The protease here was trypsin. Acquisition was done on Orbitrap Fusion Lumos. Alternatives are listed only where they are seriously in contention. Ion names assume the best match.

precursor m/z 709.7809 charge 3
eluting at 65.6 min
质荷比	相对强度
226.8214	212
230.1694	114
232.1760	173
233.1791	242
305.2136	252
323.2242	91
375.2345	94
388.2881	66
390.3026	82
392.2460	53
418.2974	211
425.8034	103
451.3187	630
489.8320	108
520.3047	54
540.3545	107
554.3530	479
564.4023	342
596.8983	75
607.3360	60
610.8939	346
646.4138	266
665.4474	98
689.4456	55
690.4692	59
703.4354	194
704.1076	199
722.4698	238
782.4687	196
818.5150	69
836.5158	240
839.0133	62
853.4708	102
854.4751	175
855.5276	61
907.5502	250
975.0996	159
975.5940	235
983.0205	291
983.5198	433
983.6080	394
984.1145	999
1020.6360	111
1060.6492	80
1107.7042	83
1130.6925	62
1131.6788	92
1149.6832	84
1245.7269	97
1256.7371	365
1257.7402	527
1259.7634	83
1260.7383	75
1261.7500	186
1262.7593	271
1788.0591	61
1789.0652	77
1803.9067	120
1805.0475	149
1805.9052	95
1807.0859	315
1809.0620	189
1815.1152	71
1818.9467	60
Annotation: y1+ 451.3187, y2+ 564.4023, y3+ 665.4474, y4+ 722.4698, y5+ 836.5158, y6+ 907.5502, y7+ 1020.6360, y8+ 1149.6832, y10++ 855.5276, b1+ 418.2974, b2++ 425.8034, b3++ 489.8320, b4+ 1107.7042, b4++ 554.3530, b5++ 610.8939, b6++ 646.4138, b7++ 703.4354, b9++ 782.4687, b10++ 839.0133, a1+ 390.3026, parent-NH3+++ 704.1076, tag ion 305.2136
Likeliest peptide: (+304.21)-LK(+304.21)QELANGTLK(+304.21)
How sure: very strong
Also possible: none
Formula: C77[13C]21H170N18[15N]6O26
Calculated monoisotopic mass: 2126.3245 Da
Precursor mass error: -1.7 ppm
Bonds covered: 10 of 10
Order taken from the database: none